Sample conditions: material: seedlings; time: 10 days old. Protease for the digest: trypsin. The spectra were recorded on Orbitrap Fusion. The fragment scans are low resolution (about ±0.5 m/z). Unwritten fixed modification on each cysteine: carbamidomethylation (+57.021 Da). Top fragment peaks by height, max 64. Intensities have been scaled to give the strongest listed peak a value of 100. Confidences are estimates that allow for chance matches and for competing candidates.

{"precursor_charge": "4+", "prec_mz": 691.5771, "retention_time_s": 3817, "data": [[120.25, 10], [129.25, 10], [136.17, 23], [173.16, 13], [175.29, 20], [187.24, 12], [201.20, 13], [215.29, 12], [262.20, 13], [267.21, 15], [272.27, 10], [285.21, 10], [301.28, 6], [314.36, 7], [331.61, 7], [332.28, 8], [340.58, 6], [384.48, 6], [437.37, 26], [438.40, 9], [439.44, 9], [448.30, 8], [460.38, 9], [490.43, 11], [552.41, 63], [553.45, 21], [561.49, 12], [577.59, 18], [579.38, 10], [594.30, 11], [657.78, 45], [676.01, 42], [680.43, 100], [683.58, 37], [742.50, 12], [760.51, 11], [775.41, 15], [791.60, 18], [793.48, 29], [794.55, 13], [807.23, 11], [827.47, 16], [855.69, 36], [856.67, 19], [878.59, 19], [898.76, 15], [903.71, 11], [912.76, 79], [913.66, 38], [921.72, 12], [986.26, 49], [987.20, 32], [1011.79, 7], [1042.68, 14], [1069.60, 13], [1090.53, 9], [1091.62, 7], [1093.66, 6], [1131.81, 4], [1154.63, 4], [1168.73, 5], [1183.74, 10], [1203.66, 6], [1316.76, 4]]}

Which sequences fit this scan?
MYFHYYGQLLHQQNM[Oxidation]LQDYVR
Match probability: 99%

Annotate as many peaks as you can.
120.25: immonium F, 136.17: immonium Y, 175.29: y1, 267.21: a2, 437.37: y3, 438.40: y3 isotope, 552.41: y4, 553.45: y4 isotope, 579.38: b4, 657.78: b15 3+, 680.43: y5, 742.50: b5, 791.60: b12 2+, 793.48: y6, 794.55: y6 isotope, 855.69: b13 2+, 903.71: b14-H2O 2+, 912.76: b14 2+, 986.26: b15 2+, 1011.79: y16 2+, 1042.68: b16 2+, 1090.53: b8, 1091.62: b8 isotope, 1203.66: b9

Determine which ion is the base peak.
The peak at m/z 680.43 is assigned to y5, which represents the last 5 residues (QDYVR), charge 1+.